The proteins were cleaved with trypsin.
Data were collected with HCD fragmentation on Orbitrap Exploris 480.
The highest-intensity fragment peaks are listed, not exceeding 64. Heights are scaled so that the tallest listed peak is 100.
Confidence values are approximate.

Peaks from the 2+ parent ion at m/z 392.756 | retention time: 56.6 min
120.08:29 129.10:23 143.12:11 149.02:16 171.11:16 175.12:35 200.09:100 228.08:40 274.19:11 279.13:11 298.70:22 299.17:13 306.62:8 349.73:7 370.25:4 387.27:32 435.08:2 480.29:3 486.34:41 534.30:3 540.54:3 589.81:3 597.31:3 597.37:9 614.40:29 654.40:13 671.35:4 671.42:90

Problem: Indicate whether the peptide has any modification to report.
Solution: No, none.

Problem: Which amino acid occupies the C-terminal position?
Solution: Arginine [R].

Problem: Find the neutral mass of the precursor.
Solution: Neutral mass: 783.497 Da; formula: (m/z − 1.00728) × 2.

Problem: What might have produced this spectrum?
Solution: LGQVLVR 99%

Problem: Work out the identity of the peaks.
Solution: 671.42 [y6], 486.34 [y4], 175.12 [y1], 387.27 [y3], 614.40 [y5], 171.11 [b2], 299.17 [b3], 654.40 [y6-NH3], 143.12 [a2], 274.19 [y2], 597.37 [y5-NH3], 370.25 [y3-NH3]

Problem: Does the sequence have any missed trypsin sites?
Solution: No.

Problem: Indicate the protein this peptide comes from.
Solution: Coiled-coil and C2 domain-containing protein 2A (CC2D2A, Q9P2K1), residues 1094 to 1100; it is shared, with other genes numbering 1.

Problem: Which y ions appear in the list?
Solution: y1, y2, y3, y4, y5 and y6.

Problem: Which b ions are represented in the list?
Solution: b2 and b3.